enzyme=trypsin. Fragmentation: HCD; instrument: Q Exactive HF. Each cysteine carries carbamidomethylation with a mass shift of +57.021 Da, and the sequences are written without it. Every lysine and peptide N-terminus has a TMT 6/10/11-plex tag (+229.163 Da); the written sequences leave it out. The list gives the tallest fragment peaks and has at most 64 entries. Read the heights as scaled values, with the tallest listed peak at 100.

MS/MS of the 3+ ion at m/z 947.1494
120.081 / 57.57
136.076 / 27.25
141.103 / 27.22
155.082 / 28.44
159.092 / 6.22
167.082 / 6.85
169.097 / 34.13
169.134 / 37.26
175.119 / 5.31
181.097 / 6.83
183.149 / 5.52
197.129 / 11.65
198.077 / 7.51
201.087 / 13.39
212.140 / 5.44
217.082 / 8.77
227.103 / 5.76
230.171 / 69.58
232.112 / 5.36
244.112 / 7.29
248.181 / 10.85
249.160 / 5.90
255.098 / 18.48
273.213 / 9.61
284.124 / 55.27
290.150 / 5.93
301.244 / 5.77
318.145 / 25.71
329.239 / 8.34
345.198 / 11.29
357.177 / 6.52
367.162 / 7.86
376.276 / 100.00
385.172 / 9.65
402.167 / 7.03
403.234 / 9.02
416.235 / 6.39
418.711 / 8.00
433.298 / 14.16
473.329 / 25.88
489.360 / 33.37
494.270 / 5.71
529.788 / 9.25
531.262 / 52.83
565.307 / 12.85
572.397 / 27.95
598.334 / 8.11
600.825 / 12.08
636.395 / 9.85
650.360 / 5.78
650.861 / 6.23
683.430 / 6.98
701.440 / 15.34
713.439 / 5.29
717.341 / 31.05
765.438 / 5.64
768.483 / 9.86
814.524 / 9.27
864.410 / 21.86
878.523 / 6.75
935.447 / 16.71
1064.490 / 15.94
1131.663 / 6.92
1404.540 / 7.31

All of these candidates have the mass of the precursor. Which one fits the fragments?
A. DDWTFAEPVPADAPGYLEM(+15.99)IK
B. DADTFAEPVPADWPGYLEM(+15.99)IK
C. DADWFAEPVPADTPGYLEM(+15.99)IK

It's C: DADWFAEPVPADTPGYLEM(+15.99)IK. For the b and y ions, the match counts are 7 for A, 9 for B and 13 for C.

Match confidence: high
Fragment annotation: 376.28 y1; 230.17 whole tag; 120.08 immonium F; 284.12 int PAD; 531.26 b3; 489.36 y2; 717.34 b4; 572.40 y3-CH4SO; 136.08 immonium Y; 318.15 int PGY; 864.41 b5; 935.45 b6; 1064.49 b7; 701.44 y4-CH4SO; 345.20 b1; 636.40 y3; 385.17 int PADT; 814.52 y5-CH4SO; 598.33 y8++; 1131.66 y8-CH4SO; 878.52 y5; 416.24 b2; 159.09 immonium W; 765.44 y4